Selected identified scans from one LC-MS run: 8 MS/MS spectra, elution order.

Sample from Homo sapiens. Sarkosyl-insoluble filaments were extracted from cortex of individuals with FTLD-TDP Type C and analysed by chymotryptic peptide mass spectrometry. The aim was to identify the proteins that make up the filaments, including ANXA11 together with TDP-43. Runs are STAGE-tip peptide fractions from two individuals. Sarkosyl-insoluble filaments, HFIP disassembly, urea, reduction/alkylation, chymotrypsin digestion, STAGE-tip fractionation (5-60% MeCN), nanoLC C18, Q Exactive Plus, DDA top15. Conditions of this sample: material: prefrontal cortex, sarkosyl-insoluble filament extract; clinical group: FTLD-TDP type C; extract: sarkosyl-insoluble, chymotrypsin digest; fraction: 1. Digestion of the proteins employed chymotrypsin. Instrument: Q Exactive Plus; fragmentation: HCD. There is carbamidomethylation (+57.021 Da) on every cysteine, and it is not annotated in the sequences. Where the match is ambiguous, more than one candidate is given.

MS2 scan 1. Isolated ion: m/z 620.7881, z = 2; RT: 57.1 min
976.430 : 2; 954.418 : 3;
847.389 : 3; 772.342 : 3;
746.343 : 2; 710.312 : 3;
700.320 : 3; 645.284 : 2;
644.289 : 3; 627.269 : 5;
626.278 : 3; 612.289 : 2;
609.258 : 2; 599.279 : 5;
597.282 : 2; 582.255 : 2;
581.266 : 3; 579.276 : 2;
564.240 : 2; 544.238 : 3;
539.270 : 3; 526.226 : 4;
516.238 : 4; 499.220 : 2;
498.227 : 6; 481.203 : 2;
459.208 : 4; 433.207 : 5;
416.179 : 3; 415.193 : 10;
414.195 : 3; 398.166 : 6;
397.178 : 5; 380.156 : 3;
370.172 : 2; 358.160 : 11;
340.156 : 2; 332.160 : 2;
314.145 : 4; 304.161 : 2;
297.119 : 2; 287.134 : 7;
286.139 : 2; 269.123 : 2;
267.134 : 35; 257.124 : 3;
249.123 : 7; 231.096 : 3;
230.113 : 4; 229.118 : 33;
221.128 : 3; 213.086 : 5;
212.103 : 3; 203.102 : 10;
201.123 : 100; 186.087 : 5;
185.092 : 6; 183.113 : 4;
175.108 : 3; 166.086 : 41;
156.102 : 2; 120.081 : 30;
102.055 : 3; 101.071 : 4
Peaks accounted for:
166.086 y1 +F
267.134 y2 +T
597.282 y5 +QTT
229.118 b2 +DI
358.160 b3 +E
459.208 b4 +T
644.289 b6 +GQ
772.342 b7 +Q
249.123 y2-H2O
579.276 y5-H2O
626.278 b6-H2O
201.123 a2
175.108 internal TT-CO
185.092 internal TT-H2O
186.087 internal GQ
203.102 internal TT
212.103 internal QT-H2O
213.086 internal ET-H2O
230.113 internal QT
231.096 internal ET
257.124 internal QQ
269.123 internal TGQ-H2O
287.134 internal TGQ
314.145 internal GQQ
415.193 internal TGQQ
416.179 internal ETGQ
101.071 immonium Q
102.055 immonium E
120.081 immonium F
Suggested sequence: DIETGQQTTTF
Reliability: very strong
Formula: C52H81N13O22 | Error: -0.2 ppm

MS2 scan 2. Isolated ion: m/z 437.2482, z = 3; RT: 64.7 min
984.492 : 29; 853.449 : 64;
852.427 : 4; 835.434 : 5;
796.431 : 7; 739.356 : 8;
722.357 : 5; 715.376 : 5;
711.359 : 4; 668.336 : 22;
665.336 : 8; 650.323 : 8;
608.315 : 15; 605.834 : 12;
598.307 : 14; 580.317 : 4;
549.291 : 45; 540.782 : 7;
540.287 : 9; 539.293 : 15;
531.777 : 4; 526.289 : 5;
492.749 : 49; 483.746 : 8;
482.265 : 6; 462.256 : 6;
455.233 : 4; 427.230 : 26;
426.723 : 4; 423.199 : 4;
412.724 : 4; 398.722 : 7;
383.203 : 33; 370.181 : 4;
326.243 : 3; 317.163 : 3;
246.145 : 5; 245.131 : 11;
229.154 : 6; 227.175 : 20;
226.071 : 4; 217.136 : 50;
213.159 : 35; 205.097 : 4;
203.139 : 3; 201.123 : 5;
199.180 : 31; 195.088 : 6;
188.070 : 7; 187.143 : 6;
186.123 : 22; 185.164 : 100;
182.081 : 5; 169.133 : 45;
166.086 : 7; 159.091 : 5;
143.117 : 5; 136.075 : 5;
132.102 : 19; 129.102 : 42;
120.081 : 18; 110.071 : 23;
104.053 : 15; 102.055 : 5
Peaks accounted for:
132.102 y1 +L
246.145 y3 +GG
383.203 y4 +H
539.293 y6 +GV
668.336 y7 +E
796.431 y8 +K
398.722 y8 2+
853.449 y9 +G
427.230 y9 2+
984.492 y10 +M
492.749 y10 2+
549.291 y11 2+ +L
605.834 y12 2+ +L
213.159 b2 +VL
326.243 b3 +L
650.323 y7-H2O
835.434 y9-H2O
483.746 y10-H2O 2+
540.287 y11-H2O 2+
540.782 y11-NH3 2+
185.164 a2
186.123 internal GK
195.088 internal HG
199.180 internal LL-CO
217.136 internal LM-CO
227.175 internal LL
245.131 internal LM
317.163 internal MGK
423.199 internal EGVH
102.055 immonium E
104.053 immonium M
110.071 immonium H
Suggested sequence: VLLMGKEGVHGGL
Reliability: very strong
Formula: C58H100N16O16S | Error: +0.3 ppm

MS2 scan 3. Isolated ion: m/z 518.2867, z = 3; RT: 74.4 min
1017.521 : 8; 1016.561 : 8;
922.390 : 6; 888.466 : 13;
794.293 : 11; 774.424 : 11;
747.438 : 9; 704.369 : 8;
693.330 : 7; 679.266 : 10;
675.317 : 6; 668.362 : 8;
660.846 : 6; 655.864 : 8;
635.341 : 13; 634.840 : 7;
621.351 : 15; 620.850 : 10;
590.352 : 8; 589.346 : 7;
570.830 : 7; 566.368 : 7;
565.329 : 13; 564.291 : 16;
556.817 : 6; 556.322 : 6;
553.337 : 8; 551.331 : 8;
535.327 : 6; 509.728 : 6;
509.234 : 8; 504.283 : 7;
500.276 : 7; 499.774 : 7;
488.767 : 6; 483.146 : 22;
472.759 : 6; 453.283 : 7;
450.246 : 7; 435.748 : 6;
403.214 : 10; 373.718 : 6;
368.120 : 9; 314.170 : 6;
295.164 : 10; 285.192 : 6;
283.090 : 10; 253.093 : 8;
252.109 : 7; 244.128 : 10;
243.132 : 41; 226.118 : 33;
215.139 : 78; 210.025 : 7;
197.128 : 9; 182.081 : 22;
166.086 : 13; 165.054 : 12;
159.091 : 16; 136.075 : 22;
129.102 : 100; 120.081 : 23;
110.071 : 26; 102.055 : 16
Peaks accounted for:
182.081 y1 +Y
295.164 y2 +I
747.438 y6
499.774 y8 2+ +HN
556.322 y9 2+ +I
655.864 y12 2+ +AAG
243.132 b2 +LE
314.170 b3 +A
1016.561 b10
620.850 b12-H2O 2+
215.139 a2
453.283 internal PLNK
566.368 internal PLNKI
102.055 immonium E
110.071 immonium H
136.075 immonium Y
500.276 y8 2+ isotope
621.351 b12-H2O 2+ isotope
Suggested sequence: LEAAGIHNPLNKIY
Reliability: very strong
Formula: C71H113N19O20 | Error: -1.7 ppm

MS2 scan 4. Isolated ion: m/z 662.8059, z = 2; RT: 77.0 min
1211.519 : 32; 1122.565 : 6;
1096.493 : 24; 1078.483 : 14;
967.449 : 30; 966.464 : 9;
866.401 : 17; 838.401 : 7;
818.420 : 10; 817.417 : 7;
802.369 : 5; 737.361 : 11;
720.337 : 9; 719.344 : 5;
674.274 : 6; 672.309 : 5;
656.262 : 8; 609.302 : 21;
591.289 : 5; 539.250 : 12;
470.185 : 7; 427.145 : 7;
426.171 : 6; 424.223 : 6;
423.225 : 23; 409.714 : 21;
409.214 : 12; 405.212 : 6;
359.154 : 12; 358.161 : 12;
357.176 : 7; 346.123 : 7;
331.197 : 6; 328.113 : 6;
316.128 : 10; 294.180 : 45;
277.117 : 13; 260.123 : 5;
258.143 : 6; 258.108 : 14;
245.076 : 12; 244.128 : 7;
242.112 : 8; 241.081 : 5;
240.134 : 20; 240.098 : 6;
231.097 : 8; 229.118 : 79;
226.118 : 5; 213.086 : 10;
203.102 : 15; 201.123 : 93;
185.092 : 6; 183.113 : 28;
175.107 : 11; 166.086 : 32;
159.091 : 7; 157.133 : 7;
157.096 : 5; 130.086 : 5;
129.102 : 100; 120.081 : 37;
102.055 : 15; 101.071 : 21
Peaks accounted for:
166.086 y1 +F
294.180 y2 +K
423.225 y3 +E
609.302 y4 +W
737.361 y5 +Q
866.401 y6 +E
967.449 y7 +T
1096.493 y8 +E
1211.519 y9 +D
229.118 b2 +LD
358.161 b3 +E
405.212 y3-H2O
591.289 y4-H2O
719.344 y5-H2O
720.337 y5-NH3
1078.483 y8-H2O
201.123 a2
203.102 internal ET-CO
213.086 internal ET-H2O
231.097 internal ET
240.098 internal EQ-H2O
240.134 internal EK-H2O
245.076 internal DE
258.108 internal EQ
258.143 internal EK
316.128 internal WE
328.113 internal DET-H2O
346.123 internal DET
359.154 internal TEQ
101.071 immonium Q
102.055 immonium E
120.081 immonium F
159.091 immonium W
Suggested sequence: LDETEQWEKF
Reliability: very strong
Formula: C60H85N13O21 | Error: -0.8 ppm

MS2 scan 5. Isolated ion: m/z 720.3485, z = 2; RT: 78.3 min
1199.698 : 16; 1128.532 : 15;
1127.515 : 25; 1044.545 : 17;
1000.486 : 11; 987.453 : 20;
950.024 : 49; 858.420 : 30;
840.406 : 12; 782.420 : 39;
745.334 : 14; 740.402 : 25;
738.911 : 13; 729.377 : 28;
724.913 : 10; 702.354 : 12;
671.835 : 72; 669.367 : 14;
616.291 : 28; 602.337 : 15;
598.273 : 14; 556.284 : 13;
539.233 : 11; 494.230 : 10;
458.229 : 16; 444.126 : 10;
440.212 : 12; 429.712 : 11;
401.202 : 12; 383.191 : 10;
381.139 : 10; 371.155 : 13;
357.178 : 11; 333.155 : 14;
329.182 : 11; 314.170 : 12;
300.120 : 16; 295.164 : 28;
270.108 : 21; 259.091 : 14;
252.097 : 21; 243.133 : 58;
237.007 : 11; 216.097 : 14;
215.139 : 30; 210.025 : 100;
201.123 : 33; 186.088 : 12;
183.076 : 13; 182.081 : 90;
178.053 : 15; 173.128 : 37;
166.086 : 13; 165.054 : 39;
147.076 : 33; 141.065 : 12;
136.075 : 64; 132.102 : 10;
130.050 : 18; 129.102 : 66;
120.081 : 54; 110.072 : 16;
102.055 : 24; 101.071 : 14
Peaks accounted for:
182.081 y1 +Y
295.164 y2 +I
243.133 b2 +LE
314.170 b3 +A
401.202 b4 +S
616.291 b6 +SQ
729.377 b7 +L
858.420 b8 +E
987.453 b9 +E
383.191 b4-H2O
840.406 b8-H2O
1127.515 b11-H2O
215.139 a2
329.182 internal SQL
101.071 immonium Q
102.055 immonium E
136.075 immonium Y
Suggested sequence: LEASSQLEEASIY
Reliability: very strong
Formula: C62H98N14O25 | Error: -0.2 ppm

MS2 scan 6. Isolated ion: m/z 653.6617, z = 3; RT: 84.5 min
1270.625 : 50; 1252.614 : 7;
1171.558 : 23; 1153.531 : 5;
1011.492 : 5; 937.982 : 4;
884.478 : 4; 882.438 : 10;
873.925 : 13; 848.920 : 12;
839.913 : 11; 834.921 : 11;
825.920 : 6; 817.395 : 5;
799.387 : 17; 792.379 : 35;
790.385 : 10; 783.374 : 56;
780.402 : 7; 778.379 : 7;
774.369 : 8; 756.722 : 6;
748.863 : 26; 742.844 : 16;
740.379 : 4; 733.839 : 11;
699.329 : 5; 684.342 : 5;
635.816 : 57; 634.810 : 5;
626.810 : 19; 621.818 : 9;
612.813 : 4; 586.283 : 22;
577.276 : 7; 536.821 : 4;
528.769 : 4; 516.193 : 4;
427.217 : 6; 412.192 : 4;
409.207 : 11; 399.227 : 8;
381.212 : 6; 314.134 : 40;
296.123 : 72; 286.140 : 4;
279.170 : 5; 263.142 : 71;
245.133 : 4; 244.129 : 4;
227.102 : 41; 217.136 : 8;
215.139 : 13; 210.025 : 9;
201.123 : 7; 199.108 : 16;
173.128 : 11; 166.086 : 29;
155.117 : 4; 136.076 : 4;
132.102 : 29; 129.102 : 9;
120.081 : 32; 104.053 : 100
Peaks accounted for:
132.102 y1 +L
263.142 y2 +M
884.478 b7
528.769 b9 2+ +GD
1171.558 b10 +D
586.283 b10 2+
1270.625 b11 +V
635.816 b11 2+
684.342 b12 2+ +P
748.863 b13 2+ +E
792.379 b14 2+ +S
848.920 b15 2+ +I
245.133 y2-H2O
577.276 b10-H2O 2+
1252.614 b11-H2O
626.810 b11-H2O 2+
783.374 b14-H2O 2+
839.913 b15-H2O 2+
215.139 a2
173.128 internal SI-CO
199.108 internal PE-CO
201.123 internal SI
227.102 internal PE
286.140 internal VEG
296.123 internal PES-H2O
314.134 internal PES
427.217 internal PESI
104.053 immonium M
Suggested sequence: ELRKEVEGDDVPESIML
Reliability: very strong
Formula: C83H139N21O31S | Error: -1.7 ppm

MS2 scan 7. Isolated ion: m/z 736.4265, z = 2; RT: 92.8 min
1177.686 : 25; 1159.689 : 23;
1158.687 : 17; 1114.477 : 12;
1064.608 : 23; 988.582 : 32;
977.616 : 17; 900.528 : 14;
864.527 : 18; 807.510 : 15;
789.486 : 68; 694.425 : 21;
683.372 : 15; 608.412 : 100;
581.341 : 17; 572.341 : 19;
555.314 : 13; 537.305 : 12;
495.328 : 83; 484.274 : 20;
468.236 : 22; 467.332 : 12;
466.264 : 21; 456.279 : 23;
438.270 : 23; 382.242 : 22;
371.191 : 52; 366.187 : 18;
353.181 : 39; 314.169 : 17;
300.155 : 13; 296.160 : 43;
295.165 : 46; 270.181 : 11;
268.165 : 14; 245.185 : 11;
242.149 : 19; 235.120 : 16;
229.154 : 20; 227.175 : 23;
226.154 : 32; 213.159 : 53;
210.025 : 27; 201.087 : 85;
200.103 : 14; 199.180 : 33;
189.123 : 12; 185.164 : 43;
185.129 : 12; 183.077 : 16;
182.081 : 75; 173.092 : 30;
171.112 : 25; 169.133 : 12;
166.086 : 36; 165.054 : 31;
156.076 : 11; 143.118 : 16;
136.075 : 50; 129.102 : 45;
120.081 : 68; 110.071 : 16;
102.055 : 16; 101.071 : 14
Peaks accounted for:
182.081 y1 +Y
295.165 y2 +L
789.486 y7
988.582 y9 +AQ
1158.687 y11 +GI
201.087 b2 +EA
314.169 b3 +L
371.191 b4 +G
484.274 b5 +I
555.314 b6 +A
683.372 b7 +Q
1064.608 b11
1177.686 b12 +L
183.077 b2-H2O
296.160 b3-H2O
353.181 b4-H2O
466.264 b5-H2O
537.305 b6-H2O
1159.689 b12-H2O
102.055 a1
173.092 a2
456.279 a5
143.118 internal LG-CO
171.112 internal LG
185.129 internal AL
185.164 internal VL-CO
199.180 internal LL-CO
200.103 internal AQ
213.159 internal VL
226.154 internal PK
227.175 internal LL
242.149 internal ALG
270.181 internal GVL
382.242 internal PKGV
495.328 internal PKGVL
608.412 internal PKGVLL
101.071 immonium Q
136.075 immonium Y
Suggested sequence: EALGIAQPKGVLLY
Reliability: very strong
Formula: C69H114N16O19 | Error: -4.2 ppm

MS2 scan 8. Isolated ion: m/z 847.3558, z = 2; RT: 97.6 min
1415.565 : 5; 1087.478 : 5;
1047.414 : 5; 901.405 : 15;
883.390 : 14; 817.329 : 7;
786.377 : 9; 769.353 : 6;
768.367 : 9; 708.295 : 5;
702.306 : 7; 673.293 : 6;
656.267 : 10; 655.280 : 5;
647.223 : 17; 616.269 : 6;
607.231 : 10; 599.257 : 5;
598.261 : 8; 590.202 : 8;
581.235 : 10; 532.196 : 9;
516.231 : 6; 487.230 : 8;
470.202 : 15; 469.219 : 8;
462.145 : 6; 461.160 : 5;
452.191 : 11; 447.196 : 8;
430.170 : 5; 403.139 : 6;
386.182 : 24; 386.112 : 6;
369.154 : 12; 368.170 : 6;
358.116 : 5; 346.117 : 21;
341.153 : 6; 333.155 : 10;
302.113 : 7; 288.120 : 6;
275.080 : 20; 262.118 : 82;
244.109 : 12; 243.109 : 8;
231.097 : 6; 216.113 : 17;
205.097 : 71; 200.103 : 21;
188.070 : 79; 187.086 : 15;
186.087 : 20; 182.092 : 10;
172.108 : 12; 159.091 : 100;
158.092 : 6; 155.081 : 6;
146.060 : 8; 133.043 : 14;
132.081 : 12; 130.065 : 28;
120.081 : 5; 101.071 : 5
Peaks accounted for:
205.097 y1 +W
262.118 y2 +G
333.155 y3 +A
447.196 y4 +N
607.231 y5 +C
200.103 b2 +QA
386.182 b3 +W
487.230 b4 +T
616.269 b5 +E
673.293 b6 +G
786.377 b7 +L
901.405 b8 +D
1087.478 b9 +W
187.086 y1-H2O
244.109 y2-H2O
430.170 y4-NH3
590.202 y5-NH3
182.092 b2-H2O
368.170 b3-H2O
369.154 b3-NH3
469.219 b4-H2O
470.202 b4-NH3
598.261 b5-H2O
655.280 b6-H2O
656.267 b6-NH3
768.367 b7-H2O
769.353 b7-NH3
883.390 b8-H2O
1415.565 b12-NH3
101.071 a1
172.108 a2
158.092 internal NA-CO
186.087 internal NA
231.097 internal TE
243.109 internal NAG
275.080 internal CN
288.120 internal TEG
302.113 internal DW
346.117 internal CNA
403.139 internal CNAG
461.160 internal WCN
462.145 internal DWC
532.196 internal WCNA
133.043 immonium C(cam)
159.091 immonium W
Suggested sequence: QAWTEGLDWCNAGW
Reliability: very strong
Formula: C76H100N20O23S | Error: -1.2 ppm